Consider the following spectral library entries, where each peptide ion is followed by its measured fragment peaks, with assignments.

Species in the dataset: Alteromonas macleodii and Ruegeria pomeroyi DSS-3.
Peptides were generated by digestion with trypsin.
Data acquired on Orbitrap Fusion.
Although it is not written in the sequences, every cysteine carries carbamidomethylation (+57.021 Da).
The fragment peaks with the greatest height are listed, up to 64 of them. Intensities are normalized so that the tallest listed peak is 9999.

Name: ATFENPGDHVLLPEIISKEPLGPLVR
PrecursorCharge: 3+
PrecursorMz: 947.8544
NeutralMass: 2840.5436
msms:
  173.092: 414  # b2
  175.119: 886  # y1
  199.107: 686  # int. PE-CO
  216.134: 1505  # int. SK
  227.102: 2536  # int. PE
  249.123: 465  # int. TF
  277.117: 998  # int. FE
  302.149: 1483  # b3-H2O
  312.191: 403
  340.186: 2114  # int. LPE
  345.177: 428  # int. SKE
  391.160: 807  # int. FEN
  407.167: 596  # int. PGDH
  421.207: 318  # a4
  449.202: 595  # b4
  453.270: 551  # int. LLPE
  484.324: 481  # y4
  504.813: 316  # y9^2
  506.235: 883  # int. PGDHV
  541.347: 930  # y5
  548.330: 480  # y10^2
  563.245: 552  # b5
  604.871: 329  # y11^2
  619.319: 1035  # int. PGDHVL
  654.428: 390  # y6
  661.411: 337  # y12^2
  661.914: 338  # y12^2 isotope
  732.403: 1629
  733.397: 626
  751.481: 9999  # y7
  760.441: 485
  774.460: 1266  # y14^2
  797.442: 347
  798.450: 392
  846.446: 435
  862.530: 316
  880.524: 3957  # y8
  890.826: 326
  942.190: 437
  942.845: 443
  958.497: 399
  969.405: 707  # b9
  1005.607: 400  # y18^2
  1008.618: 1629  # y9
  1046.041: 401  # b19^2
  1046.541: 568  # b19^2 isotope
  1068.472: 1030  # b10
  1071.582: 339
  1095.651: 3847  # y10
  1140.158: 1250  # y21^2
  1181.557: 1723  # b11
  1197.682: 477
  1208.735: 1789  # y11
  1276.627: 322  # b12-H2O
  1277.619: 541  # b12-NH3
  1294.641: 3725  # b12
  1321.819: 404  # y12
  1520.736: 874  # b14
  1547.913: 3127  # y14
  1633.821: 579  # b15
  1660.999: 507  # y15
  1746.903: 338  # b16
  1747.902: 463  # b16 isotope
  1774.078: 537  # y16
Reliability: very high

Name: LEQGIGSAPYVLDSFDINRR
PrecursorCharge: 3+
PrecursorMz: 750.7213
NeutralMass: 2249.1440
msms:
  168.077: 652
  171.113: 513  # int. GI
  173.128: 3022
  175.119: 2015  # y1
  185.128: 518
  186.087: 1338  # int. QG
  197.128: 812
  201.123: 1703
  214.155: 973
  215.139: 3166  # a2
  233.128: 792  # int. PY-CO
  240.098: 877  # int. EQ-H2O
  242.150: 662
  243.133: 2226  # b2
  249.160: 499
  254.149: 949
  258.108: 521  # int. EQ
  261.123: 1099  # int. PY
  270.145: 1407
  275.171: 675
  279.677: 546  # y4^2
  282.144: 975
  288.155: 864
  297.119: 820  # int. EQG-H2O
  299.171: 1294  # int. QGI
  304.161: 2101
  315.129: 746  # int. EQG
  339.165: 604
  343.124: 877
  360.192: 911  # int. PYV
  371.192: 758  # b3
  374.240: 532
  382.209: 592
  408.185: 612
  410.203: 550  # b4-H2O
  428.212: 1216  # b4
  454.240: 2649  # y7^2
  541.312: 542
  558.347: 2032  # y4
  588.302: 940  # int. PYVLD
  664.009: 1426
  664.343: 1899
  716.393: 493
  739.375: 507
  747.888: 3903  # y12^2
  783.406: 1725  # y13^2
  826.424: 644
  826.922: 1854  # y14^2
  846.928: 609  # y15-NH3^2
  855.433: 9999  # y15^2
  872.480: 777
  890.451: 750  # y7-NH3
  907.473: 1808  # y7
  911.975: 1937  # y16^2
  940.486: 4909  # y17^2
  996.004: 1844  # y18-NH3^2
  1004.513: 1153  # y18^2
  1005.501: 1236
  1021.544: 1037
  1022.542: 2473
  1118.558: 772  # y9-NH3
  1123.592: 543
  1124.591: 617
  1477.745: 493  # y12-NH3
Reliability: very high

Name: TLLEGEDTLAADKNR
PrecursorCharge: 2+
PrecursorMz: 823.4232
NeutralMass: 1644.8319
msms:
  152.057: 220
  158.092: 243  # y1-NH3
  175.119: 3466  # y1
  185.129: 226  # int. LA
  187.071: 356  # int. EG
  187.128: 415
  187.144: 8149  # a2
  199.107: 220
  204.134: 224
  212.139: 225
  215.139: 9999  # b2
  232.140: 450
  243.134: 1588  # int. LE
  253.094: 377
  272.171: 8734
  283.200: 321
  289.160: 582  # y2
  298.102: 344
  300.156: 363  # int. LEG
  301.186: 1187
  328.223: 1294  # b3
  344.180: 291
  417.256: 4255  # y3
  441.209: 1163
  532.281: 1173  # y4
  566.778: 386  # y10^2
  586.296: 358  # y5-NH3
  595.294: 1500  # y11^2
  602.220: 989
  603.318: 2289  # y5
  604.331: 360
  627.254: 335
  651.309: 469  # y12-NH3^2
  660.316: 423
  674.359: 3513  # y6
  716.353: 2165  # y13^2
  716.858: 2208  # y13^2 isotope
  717.346: 400
  725.339: 358
  787.441: 1649  # y7
  814.913: 410  # precursor-NH3^2
  815.885: 420
  858.385: 520
  888.487: 2654  # y8
  963.435: 370
  1003.514: 1798  # y9
  1132.562: 605  # y10
  1189.579: 5561  # y11
  1300.614: 1099  # y12-H2O
  1304.630: 448
  1318.624: 4094  # y12
  1431.706: 1510  # y13
  1432.698: 1946  # y13 isotope
Reliability: very high